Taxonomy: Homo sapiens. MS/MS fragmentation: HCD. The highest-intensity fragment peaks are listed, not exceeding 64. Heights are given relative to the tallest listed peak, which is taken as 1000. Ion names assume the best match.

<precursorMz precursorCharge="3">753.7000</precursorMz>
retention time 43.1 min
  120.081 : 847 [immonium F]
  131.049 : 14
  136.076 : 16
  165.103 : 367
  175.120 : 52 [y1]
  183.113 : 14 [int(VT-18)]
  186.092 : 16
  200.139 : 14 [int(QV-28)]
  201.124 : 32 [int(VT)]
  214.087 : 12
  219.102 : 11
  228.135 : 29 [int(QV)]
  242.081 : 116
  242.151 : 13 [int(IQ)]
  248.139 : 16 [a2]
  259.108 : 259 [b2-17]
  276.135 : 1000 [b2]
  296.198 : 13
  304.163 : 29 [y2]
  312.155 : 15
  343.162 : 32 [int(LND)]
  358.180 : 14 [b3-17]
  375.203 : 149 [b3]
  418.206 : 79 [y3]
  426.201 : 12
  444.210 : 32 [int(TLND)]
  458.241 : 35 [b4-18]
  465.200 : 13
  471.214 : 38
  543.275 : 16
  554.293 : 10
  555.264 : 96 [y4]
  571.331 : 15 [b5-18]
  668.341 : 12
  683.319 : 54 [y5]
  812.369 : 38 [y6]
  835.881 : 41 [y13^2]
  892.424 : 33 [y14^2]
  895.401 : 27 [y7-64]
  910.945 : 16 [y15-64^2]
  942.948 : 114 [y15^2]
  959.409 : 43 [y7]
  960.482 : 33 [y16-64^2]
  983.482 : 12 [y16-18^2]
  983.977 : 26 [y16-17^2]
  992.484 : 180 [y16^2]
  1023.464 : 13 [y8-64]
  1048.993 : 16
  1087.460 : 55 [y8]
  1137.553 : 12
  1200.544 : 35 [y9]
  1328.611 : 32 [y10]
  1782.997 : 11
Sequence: FQVTLNDIQLQM(ox)EQHNER [firm]
Modified residues: oxidation on M12
Elemental formula: C95H151N29O33S
Calculated monoisotopic mass: 2258.0750 Da
Precursor mass error: +1.4 ppm
Observed mass: 2258.078 Da
Order not shown by the fragments: F1-Q2, N6-I8